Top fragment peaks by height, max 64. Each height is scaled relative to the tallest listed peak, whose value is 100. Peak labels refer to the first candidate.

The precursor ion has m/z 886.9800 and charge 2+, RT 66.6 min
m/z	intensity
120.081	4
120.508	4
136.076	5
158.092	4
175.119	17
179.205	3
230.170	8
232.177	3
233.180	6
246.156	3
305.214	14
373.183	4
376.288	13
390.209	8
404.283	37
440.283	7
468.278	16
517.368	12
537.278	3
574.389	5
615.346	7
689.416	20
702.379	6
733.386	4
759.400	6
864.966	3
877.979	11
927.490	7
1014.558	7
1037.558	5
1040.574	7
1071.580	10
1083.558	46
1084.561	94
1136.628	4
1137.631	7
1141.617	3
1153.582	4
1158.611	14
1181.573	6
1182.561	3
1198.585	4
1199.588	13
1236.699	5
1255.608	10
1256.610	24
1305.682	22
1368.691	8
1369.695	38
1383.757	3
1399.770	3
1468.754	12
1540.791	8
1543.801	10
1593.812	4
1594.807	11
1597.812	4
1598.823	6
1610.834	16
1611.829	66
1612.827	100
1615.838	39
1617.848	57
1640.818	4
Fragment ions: y1 +R (175.119); y3 +NT (390.209); y6 +TLE (733.386); y9 +PAI (1014.558); y10 +G (1071.580); y11 +S (1158.611); y12 +F (1305.682); b1 +(+304.21)-Y (468.278); b2 +F (615.346); b3 +S (702.379); b4 +G (759.400); b6 +PA (927.490); b7 +I (1040.574); b8 +T (1141.617); b10 +LE (1383.757); y1-NH3 (158.092); y3-NH3 (373.183); b9-H2O (1236.699); a1 (440.283); parent-H2O 2+ (877.979); imm(F) (120.081); imm(Y) (136.076); cleaved tag (305.214)
Call: (+304.21)-YFSGPAITLENTR
How sure: 0.99
Modifications: a TMTpro tag on the N-terminus | Elemental formula: C74[13C]7H126N18[15N]2O24 | Theoretical neutral mass: 1771.9429 Da | Error: +1.4 ppm | Bond coverage: 9 of 12 | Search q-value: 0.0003 | Precursor neutral mass: 1771.945 Da

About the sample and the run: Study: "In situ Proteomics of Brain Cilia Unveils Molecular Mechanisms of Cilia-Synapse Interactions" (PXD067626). The sample was obtained from Mus musculus. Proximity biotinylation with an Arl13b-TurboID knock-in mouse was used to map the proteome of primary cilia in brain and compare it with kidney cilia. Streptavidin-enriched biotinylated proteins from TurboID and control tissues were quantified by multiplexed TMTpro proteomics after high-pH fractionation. Recorded for this sample: extract: streptavidin-enriched biotinylated proteins; fraction: fraction 7. The peptides come from proteins digested with trypsin. Ions fragmented via HCD.